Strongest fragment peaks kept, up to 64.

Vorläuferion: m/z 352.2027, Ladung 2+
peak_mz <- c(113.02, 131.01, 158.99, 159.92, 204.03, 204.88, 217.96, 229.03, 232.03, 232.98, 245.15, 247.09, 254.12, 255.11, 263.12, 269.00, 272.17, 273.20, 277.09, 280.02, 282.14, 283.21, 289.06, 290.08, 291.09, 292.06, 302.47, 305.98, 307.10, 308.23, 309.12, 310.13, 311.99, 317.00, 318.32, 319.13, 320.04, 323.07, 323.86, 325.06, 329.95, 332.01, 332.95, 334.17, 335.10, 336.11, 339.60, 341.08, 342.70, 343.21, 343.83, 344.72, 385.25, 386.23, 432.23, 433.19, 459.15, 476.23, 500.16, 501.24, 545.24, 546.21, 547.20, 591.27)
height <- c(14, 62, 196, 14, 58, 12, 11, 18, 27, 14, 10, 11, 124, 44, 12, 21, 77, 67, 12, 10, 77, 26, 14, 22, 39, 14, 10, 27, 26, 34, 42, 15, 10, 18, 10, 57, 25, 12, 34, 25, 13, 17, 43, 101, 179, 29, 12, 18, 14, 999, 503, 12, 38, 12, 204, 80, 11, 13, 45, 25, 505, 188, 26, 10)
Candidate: SLADIGK 25% or TGVELGK 25%
Precursor neutral mass: 702.391 Da
Peak labels (first sequence):
| m/z | ion |
|---|---|
| 204.03 | y2 |
| 254.12 | b3-H2O |
| 272.17 | b3 |
| 343.21 | p-H2O 2+ |
| 432.23 | y4 |
| 433.19 | y4 isotope |
| 500.16 | b5 |

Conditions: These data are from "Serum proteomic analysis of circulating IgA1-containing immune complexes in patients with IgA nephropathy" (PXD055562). Material from Homo sapiens was analysed. Experimental condition: material: blood serum; extract: monomeric IgA1 fraction. The peptides come from proteins digested with trypsin. Run on LTQ Orbitrap Velos. The fragment scans are low resolution (about ±0.5 m/z).